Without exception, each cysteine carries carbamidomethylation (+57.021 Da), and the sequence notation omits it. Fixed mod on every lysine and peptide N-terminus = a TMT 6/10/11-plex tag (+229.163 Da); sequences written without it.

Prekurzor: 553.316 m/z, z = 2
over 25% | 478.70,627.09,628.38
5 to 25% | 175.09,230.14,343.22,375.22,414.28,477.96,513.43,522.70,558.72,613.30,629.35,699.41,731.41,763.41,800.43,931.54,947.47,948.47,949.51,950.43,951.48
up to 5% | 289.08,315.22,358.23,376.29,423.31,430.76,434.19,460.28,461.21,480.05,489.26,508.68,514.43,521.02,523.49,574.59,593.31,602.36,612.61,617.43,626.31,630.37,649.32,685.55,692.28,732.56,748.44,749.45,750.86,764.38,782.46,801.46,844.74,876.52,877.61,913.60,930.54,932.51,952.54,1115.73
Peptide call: LAVDATMR
Posterior probability: 99%
Molecular formula: C44[13C]4H85N12[15N]O14S | Bond coverage: 7 of 7 | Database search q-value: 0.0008 | Source protein: Mg-protoporphyrin IX chelatase (PECAL_2P21940, A0A8J2X0B4) | Location: 513-520 | Species: Pelagomonas calceolata | Measured neutral mass: 1104.617 Da
Labelled peaks:
y1: 175.09
y2-NH3: 289.08
a1: 315.22
b1: 343.22
b2: 414.28
y4-H2O: 460.28
y4-NH3: 461.21
b3: 513.43
b3 iso1: 514.43
y5: 593.31
b4: 628.38
b4 iso1: 629.35
y6: 692.28
b5: 699.41
y7: 763.41
y7 iso1: 764.38
b6-H2O: 782.46
b6: 800.43
b6 iso1: 801.46
b7: 931.54
b7 iso1: 932.51

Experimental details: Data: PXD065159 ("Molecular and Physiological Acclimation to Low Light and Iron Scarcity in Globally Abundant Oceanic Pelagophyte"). This one is from Pelagomonas calceolata. Experimental condition: strain: CCMP1756; material: cells; medium: Aquil synthetic seawater; mixed conditions: iron replete, deplete and resupply at high and low light, day and night, plus pooled reference; fraction: 9. The enzyme used for digestion was trypsin. Acquisition: CID on LTQ Orbitrap Velos. Fragment m/z values are accurate only to about 0.5.